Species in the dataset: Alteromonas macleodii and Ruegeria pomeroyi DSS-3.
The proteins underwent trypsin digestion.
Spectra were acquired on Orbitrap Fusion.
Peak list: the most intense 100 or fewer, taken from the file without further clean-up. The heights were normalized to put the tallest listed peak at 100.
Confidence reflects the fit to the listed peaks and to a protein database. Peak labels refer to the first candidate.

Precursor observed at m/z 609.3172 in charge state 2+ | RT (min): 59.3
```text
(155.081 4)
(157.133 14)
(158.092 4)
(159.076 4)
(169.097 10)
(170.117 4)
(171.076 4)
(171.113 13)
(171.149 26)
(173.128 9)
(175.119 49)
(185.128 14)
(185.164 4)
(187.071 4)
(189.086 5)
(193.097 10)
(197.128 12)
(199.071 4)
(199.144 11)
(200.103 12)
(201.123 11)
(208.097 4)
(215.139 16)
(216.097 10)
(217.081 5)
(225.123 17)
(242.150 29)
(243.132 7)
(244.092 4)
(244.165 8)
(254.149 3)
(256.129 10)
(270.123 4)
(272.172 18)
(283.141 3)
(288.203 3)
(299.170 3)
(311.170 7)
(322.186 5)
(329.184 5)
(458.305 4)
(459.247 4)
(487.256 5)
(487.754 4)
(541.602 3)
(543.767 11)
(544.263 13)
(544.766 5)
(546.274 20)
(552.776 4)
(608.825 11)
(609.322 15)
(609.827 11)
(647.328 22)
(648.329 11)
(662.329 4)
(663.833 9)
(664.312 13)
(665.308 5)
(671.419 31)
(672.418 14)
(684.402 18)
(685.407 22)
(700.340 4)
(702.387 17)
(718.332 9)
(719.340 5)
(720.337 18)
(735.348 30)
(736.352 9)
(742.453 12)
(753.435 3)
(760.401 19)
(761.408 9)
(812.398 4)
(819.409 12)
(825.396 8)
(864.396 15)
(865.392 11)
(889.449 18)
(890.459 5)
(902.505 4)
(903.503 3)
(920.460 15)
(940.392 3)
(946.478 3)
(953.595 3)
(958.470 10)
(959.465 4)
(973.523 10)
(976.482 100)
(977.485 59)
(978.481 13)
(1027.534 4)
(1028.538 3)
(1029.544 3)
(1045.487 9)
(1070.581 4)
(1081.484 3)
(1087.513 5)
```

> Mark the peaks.
y1 = 175.119, y2 = 322.186, y3 = 459.247, y4 = 546.274, y5 = 647.328, y6 = 760.401, y7 = 889.449, y8 = 976.482, y9++ = 552.776, b2 = 242.150, b3 = 329.184, y1-NH3 = 158.092, y8-H2O = 958.470, y9-NH3 = 1087.513, y9-H2O++ = 543.767, y9-NH3++ = 544.263, b2-NH3 = 225.123, b3-H2O = 311.170, y9-NH3++ isotope = 544.766, y5 isotope = 648.329, y6 isotope = 761.408, y7 isotope = 890.459, y8 isotope = 977.485, y8 2nd isotope = 978.481

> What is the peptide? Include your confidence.
IQSELTSHFR
Est. probability: 99%

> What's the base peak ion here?
What appears at m/z 976.482 is y8, namely the last 8 residues (SELTSHFR), charge 1+.